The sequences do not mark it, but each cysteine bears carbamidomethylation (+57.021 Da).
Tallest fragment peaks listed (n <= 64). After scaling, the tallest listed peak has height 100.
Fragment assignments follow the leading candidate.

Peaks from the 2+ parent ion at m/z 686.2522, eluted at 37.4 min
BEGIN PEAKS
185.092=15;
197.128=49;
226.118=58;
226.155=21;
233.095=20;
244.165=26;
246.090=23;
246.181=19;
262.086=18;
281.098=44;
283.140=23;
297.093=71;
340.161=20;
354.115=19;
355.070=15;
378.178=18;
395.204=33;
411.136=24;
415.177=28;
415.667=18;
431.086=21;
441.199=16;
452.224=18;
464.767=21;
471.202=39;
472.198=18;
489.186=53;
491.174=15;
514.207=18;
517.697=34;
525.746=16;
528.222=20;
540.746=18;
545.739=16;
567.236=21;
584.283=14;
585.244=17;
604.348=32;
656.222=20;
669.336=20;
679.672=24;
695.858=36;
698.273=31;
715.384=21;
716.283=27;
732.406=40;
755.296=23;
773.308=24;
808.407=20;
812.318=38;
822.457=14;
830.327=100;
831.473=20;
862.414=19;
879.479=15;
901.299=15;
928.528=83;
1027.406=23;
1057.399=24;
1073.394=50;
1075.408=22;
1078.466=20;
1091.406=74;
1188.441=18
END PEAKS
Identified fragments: y2 (297.093); y3 (354.115); y4 (411.136); y7 (656.222); y10 (901.299); b3 (226.118); b4 (283.140); b5 (340.161); b6 (471.202); b7 (528.222); b8 (585.244); b9 (716.283); b10 (773.308); b11 (830.327); b14 (1075.408); y2-CH4SO (233.095); b8-H2O (567.236); b9-H2O (698.273); b10-H2O (755.296); b11-H2O (812.318); b14-H2O (1057.399); internal GGM (246.090); internal GGM(ox) (262.086)
Shortlist:
#1 GPAGGMGGMGGMGGM(ox)M (65%)
#2 GPAGGMGGMGGMGGMM(ox) (20%)
#3 GPAGGMGGMGGM(ox)GGMM (15%)
Same sequence; the site is what is uncertain.
Source protein: Mitochondrial heat shock protein 60-like protein (CTHT_0006080, G0RYB3) | Location: 560-575 | Organism: Chaetomium thermophilum | Precursor neutral mass: 1370.490 Da

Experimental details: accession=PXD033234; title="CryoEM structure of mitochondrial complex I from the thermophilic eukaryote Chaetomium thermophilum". Taxonomy: Thermochaetoides thermophila. Peptides were generated by digestion with trypsin. These are HCD spectra acquired on Orbitrap Fusion Lumos.